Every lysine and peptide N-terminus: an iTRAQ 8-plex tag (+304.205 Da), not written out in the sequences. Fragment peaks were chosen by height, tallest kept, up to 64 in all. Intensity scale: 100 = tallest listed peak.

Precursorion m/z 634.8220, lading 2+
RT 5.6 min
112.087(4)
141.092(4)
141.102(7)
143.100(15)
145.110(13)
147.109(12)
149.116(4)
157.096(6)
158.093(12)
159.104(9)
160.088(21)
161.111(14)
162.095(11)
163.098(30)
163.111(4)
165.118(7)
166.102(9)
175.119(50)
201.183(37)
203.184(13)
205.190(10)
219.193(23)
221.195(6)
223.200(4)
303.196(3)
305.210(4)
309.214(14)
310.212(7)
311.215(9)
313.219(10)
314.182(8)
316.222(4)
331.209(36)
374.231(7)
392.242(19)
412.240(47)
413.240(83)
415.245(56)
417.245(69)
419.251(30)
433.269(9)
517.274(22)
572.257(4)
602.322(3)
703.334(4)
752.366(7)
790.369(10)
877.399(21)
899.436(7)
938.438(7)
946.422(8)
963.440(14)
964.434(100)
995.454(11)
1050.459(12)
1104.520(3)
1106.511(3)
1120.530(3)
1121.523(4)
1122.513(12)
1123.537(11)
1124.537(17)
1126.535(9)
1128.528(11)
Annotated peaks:
ion	m/z
y1	175.119
y3	331.209
y5	517.274
y7	703.334
y8	790.369
y9	877.399
b1	392.242
b5	752.366
b7	938.438
b8	995.454
y1-NH3	158.093
y3-NH3	314.182
immonium R-NH3	112.087
cleaved tag	305.210
Proposed sequence: SSSGEGEGVR (prob. 99%)
Modifications: only the fixed ones | Theoretical neutral mass: 1267.6311 Da | Precursor error: -1.3 ppm | Protein match: AKT1 substrate 1 (proline-rich) (A0A3Q1HVH9) | Taxon: Acanthochromis polyacanthus

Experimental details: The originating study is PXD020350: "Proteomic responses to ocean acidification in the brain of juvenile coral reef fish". The sample under study is from Acanthochromis polyacanthus. Sample conditions: material: whole brain; time: juvenile, 5 weeks old; extract: protein, tryptic peptides, SCX fractionated; mixed channels: control and elevated CO2 (short-term, long-term, inter-generational) for sensitive and tolerant parental phenotypes. Digestion enzyme: trypsin. Acquired on Q Exactive HF.